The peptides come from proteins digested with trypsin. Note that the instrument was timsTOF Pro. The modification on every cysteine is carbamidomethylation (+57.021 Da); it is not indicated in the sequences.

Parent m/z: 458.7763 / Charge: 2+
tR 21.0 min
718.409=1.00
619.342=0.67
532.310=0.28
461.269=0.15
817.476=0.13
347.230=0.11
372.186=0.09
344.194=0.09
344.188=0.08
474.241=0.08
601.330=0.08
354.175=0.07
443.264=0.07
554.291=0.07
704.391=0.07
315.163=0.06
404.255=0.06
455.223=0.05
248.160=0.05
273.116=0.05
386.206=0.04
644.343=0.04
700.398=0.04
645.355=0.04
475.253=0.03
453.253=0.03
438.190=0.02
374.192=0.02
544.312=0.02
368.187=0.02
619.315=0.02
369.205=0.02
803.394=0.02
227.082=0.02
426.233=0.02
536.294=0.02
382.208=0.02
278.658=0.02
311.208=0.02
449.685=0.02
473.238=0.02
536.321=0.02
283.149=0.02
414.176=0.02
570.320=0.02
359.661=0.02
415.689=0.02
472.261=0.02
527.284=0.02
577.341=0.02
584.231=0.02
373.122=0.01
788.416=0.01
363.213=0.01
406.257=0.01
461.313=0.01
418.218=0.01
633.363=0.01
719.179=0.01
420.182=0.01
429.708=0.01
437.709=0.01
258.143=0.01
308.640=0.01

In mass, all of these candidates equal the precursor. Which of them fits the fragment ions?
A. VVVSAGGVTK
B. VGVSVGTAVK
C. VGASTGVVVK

Select A (VVVSAGGVTK). b and y ions matched in the spectrum: 9 for A, 1 for B and 3 for C.

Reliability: 0.99
Interpreted peaks: y2 (248.160), y6-NH3 2+ (258.143), y3 (347.230), y4 (404.255), y5-H2O (443.264), y5 (461.269), y6 (532.310), b7 (570.320), y7-H2O (601.330), y7 (619.342), y8-H2O (700.398), y8 (718.409), y9 (817.476)